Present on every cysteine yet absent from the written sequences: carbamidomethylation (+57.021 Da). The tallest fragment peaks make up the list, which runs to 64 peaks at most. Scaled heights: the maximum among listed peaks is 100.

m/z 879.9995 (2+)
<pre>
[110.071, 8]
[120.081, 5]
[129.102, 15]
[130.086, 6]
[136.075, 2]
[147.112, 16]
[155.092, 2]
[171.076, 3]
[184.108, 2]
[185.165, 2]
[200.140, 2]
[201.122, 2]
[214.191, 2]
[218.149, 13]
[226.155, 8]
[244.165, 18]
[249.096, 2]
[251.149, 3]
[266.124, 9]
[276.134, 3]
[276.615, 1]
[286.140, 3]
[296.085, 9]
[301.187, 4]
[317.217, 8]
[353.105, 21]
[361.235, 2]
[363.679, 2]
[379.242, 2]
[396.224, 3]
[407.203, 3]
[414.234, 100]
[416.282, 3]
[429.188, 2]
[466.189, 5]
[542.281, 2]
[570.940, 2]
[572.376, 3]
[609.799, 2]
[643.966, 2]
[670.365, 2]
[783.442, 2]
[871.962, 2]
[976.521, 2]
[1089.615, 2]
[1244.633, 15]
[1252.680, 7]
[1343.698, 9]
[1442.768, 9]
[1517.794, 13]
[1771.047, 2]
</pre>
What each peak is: 147.112 [y1], 129.102 [y1-H2O], 1244.633 [b10], 1517.794 [y13], 218.149 [y2], 1442.768 [b12], 1343.698 [b11], 110.071 [immonium H], 317.217 [y3], 1252.680 [y11], 130.086 [y1-NH3], 120.081 [immonium F], 416.282 [y4], 572.376 [y6], 976.521 [y9], 200.140 [y2-H2O], 379.242 [b3], 361.235 [b3-H2O], 670.365 [b5], 783.442 [b6], 136.075 [immonium Y], 429.188 [int HQY], 1089.615 [y10], 201.122 [y2-NH3], 214.191 [a2]
Putative peptide: KIHQYLFQEGVVVAK
Certainty: firm
Modifications: none
Monoisotopic mass: 1757.9828 Da
Precursor mass error: +0.9 ppm
Matched intensity: 41%
Cleavages seen: 11 of 14
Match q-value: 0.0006
Neutral mass: 1757.984 Da
Residues whose order the peaks leave open: K1-I2, F7-E9

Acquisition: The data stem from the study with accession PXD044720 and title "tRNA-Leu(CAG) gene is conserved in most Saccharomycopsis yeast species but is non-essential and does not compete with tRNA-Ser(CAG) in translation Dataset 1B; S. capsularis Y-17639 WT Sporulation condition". The sample was prepared from Saccharomycopsis capsularis. Recorded for this sample: strain: Y-17639; genotype: wild type; material: cells; medium: YM agar; time: 24 days; condition: sporulation. The enzyme used for digestion was trypsin. Analysis was carried out on Q Exactive. Note that fragments of known charge are reported as if singly charged.